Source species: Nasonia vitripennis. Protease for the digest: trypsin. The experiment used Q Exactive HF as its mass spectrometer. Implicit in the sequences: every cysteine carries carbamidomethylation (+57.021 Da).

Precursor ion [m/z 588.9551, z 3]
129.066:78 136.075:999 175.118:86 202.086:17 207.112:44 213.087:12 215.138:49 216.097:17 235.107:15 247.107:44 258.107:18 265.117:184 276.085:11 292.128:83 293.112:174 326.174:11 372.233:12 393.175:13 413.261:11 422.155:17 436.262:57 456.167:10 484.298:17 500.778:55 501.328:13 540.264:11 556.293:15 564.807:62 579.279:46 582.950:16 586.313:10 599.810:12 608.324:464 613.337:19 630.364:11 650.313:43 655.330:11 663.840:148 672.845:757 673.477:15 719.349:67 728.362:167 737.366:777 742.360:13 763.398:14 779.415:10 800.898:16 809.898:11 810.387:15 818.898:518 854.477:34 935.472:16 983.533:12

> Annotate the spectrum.
175.12: y1; 501.33: y4; 630.36: y5; 372.23: y6²⁺; 436.26: y7²⁺; 500.78: y8²⁺; 564.81: y9²⁺; 608.32: y10²⁺; 672.85: y11²⁺; 737.37: y12²⁺; 818.90: y13²⁺; 129.07: b2; 292.13: b3; 413.26: y3-NH3; 484.30: y4-NH3; 613.34: y5-NH3; 854.48: y7-NH3; 983.53: y8-NH3; 556.29: y9-NH3²⁺; 599.81: y10-NH3²⁺; 663.84: y11-H2O²⁺; 728.36: y12-H2O²⁺; 809.90: y13-H2O²⁺; 810.39: y13-NH3²⁺; 582.95: precursor-H2O³⁺; 207.11: int AY-CO; 216.10: int SQ; 235.11: int AY; 258.11: int QE; 265.12: int YE-CO; 293.11: int YE; 422.16: int YEE; 136.08: imm. Y

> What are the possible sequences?
GAYEESQEQLEAVRR, almost certain, 99%